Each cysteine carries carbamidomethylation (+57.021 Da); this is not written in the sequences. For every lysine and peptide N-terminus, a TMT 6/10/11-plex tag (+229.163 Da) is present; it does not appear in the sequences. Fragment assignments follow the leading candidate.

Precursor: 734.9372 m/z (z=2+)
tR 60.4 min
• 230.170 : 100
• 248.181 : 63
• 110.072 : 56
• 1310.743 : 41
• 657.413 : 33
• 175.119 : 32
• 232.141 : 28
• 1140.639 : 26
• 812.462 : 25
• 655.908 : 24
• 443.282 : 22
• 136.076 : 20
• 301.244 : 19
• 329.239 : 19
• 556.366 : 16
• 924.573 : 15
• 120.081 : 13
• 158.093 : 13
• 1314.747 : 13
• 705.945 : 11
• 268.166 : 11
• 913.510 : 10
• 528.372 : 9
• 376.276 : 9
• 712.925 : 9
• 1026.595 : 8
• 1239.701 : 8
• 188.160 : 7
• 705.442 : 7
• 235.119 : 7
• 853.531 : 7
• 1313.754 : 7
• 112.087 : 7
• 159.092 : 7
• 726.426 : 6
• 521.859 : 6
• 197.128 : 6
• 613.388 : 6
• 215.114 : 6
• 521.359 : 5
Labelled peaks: 175.12 is y1+, 232.14 is y2+, 812.46 is y8+, 913.51 is y9+, 1026.60 is y10+, 1140.64 is y11+, 329.24 is b1+, 443.28 is b2+, 556.37 is b3+, 657.41 is b4+, 853.53 is b6+, 924.57 is b7+, 158.09 is y1-NH3+, 215.11 is y2-NH3+, 301.24 is a1+, 528.37 is a3+, 726.43 is prec-NH3++, 197.13 is internal PV, 268.17 is internal PVA, 112.09 is imm. R-NH3, 230.17 is intact tag
First choice: VNLTPVAIAEGR
Chance of being right: 0.99
Modified residues: only the fixed ones
Formula: C62[13C]4H114N17[15N]O19
Theoretical neutral mass: 1467.8612 Da
Precursor error: -0.9 ppm
Intensity explained: 57%
Cleavages seen: 8 of 11
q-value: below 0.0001
Neutral mass: 1467.860 Da

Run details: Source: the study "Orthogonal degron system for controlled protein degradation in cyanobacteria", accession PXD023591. Biological source: Synechococcus elongatus PCC 7942 = FACHB-805. Recorded for this sample: strain: PCC 7942; method: TMT labelling, nanoLC-MS/MS Q Exactive HF-X, HCD DDA; mixed conditions: uninduced, 2 h induced, 4 h induced degron system (3 replicates each). Proteolytic enzyme: trypsin.